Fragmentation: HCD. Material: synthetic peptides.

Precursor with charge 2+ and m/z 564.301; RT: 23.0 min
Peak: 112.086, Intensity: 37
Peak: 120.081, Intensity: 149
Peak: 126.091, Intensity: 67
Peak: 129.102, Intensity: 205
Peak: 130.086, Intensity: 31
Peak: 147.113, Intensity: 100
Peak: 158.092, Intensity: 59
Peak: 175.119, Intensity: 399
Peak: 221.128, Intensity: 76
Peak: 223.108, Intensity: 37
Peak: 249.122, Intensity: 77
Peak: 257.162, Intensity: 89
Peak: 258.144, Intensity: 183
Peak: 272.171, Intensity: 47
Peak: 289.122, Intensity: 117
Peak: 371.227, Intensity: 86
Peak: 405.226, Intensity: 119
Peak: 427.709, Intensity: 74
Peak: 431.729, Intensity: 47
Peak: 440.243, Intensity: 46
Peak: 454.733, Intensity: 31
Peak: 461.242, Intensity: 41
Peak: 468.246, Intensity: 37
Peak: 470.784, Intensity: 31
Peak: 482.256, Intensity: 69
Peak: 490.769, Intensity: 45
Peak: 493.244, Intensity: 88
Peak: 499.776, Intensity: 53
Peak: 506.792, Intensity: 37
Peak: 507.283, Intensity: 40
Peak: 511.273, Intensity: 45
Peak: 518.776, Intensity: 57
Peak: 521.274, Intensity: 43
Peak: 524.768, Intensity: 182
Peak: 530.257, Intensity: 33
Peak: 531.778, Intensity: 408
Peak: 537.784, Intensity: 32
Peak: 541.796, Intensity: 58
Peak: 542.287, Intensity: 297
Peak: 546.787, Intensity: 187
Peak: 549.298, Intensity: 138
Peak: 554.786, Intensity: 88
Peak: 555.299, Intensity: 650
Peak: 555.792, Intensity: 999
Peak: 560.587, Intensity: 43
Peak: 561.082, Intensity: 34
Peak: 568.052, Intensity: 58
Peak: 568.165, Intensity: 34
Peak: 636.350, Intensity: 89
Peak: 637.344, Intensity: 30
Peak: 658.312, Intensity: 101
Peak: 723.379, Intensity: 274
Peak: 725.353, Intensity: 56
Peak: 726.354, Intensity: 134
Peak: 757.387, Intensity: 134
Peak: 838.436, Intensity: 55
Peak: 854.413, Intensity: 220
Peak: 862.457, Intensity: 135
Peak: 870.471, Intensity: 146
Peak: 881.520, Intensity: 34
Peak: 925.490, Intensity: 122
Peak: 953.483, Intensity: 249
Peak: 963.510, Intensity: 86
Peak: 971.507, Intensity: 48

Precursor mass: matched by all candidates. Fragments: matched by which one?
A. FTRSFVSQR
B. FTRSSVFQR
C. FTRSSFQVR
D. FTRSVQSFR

C = FTRSSFQVR. Series b and y, matched ions: 8 for A, 8 for B, 11 for C and 8 for D.

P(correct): 99%
Identified fragments: 112.09 is imm R-NH3, 120.08 is imm F, 158.09 is y1-NH3, 175.12 is y1, 221.13 is a2, 249.12 is b2, 257.16 is y2-NH3, 405.23 is b3, 427.71 is b7²⁺, 431.73 is y7-NH3²⁺, 440.24 is y7²⁺, 468.25 is b8-H2O²⁺, 482.26 is y8-NH3²⁺, 490.77 is y8²⁺, 555.30 is prec-H2O²⁺, 555.79 is prec-NH3²⁺, 636.35 is y5, 723.38 is y6, 726.35 is b6, 854.41 is b7, 862.46 is y7-NH3, 925.49 is a8, 953.48 is b8, 963.51 is y8-NH3